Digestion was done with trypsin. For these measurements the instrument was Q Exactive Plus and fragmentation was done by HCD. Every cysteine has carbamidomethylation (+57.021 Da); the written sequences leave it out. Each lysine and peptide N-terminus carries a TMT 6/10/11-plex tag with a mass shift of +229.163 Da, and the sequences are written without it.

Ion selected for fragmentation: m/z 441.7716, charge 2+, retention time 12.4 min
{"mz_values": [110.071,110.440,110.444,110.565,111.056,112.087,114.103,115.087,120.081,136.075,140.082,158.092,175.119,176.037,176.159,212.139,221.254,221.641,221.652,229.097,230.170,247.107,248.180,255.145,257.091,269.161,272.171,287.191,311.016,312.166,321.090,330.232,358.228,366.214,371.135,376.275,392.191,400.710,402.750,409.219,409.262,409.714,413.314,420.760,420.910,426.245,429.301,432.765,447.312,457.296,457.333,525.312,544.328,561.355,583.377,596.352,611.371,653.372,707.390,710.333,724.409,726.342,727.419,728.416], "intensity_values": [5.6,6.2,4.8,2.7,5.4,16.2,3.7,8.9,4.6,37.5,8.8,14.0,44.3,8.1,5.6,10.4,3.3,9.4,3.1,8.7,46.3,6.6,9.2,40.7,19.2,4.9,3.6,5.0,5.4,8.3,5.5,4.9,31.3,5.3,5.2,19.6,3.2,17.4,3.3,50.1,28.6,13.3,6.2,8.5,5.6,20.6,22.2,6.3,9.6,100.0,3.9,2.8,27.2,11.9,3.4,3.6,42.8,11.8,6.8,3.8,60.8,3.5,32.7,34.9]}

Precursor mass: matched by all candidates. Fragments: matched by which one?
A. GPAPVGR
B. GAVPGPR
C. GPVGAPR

Option B: GAVPGPR. How many b and y ions does each candidate match? 3 for A, 9 for B and 5 for C.

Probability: 0.95
Labelled peaks:
| m/z | ion |
|---|---|
| 457.296 | b3 |
| 409.219 | y4-17 |
| 230.170 | tag ion |
| 175.119 | y1 |
| 611.371 | b5 |
| 255.145 | y2-17 |
| 358.228 | b2 |
| 429.301 | a3 |
| 426.245 | y4 |
| 112.087 | imm(R-17) |
| 158.092 | y1-17 |
| 312.166 | y3-17 |
| 432.765 | prec-18^2 |
| 287.191 | b1 |
| 330.232 | a2 |
| 272.171 | y2 |
| 596.352 | y6 |
| 583.377 | a5 |
| 525.312 | y5 |